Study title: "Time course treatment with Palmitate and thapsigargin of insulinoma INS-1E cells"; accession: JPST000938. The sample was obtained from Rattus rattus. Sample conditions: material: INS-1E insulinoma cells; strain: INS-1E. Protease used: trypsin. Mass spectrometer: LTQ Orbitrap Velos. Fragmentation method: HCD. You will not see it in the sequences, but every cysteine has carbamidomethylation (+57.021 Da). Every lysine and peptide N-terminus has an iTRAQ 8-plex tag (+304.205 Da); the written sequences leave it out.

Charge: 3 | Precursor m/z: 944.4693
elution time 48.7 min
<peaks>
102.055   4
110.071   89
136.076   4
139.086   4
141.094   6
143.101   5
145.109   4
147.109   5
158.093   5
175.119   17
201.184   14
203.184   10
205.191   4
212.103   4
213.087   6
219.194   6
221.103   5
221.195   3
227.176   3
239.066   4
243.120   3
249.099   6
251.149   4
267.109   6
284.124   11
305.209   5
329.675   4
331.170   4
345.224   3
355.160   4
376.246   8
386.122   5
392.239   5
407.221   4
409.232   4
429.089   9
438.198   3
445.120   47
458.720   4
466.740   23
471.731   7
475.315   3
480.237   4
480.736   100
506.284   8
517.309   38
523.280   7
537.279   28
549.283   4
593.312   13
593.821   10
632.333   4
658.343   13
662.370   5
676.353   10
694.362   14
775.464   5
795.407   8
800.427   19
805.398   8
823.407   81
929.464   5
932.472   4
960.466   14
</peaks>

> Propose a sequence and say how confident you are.
1. SNSTEHLLEAASGATEEPADATLGR (confidence 99%)

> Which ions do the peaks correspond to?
{"y1": 175.119, "y3": 345.224, "y5": 517.309, "y6": 632.333, "y8": 800.427, "y9": 929.464, "b1": 392.239, "b2": 506.284, "b3": 593.312, "b4": 694.362, "b5": 823.407, "b6": 960.466, "b6 2+": 480.736, "b7 2+": 537.279, "b8 2+": 593.821, "b9 2+": 658.343, "y1-NH3": 158.093, "b4-H2O": 676.353, "b5-H2O": 805.398, "b6-H2O 2+": 471.731, "a5": 795.407, "a6": 932.472, "int. LL": 227.176, "int. EH-H2O": 249.099, "int. HL": 251.149, "int. EH": 267.109, "int. PAD": 284.124, "int. PADA": 355.160, "imm E": 102.055, "imm H": 110.071, "whole tag": 305.209}

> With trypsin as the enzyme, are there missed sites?
None present.

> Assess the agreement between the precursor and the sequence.
-1.0 ppm, based on a calculated m/z of 944.4702.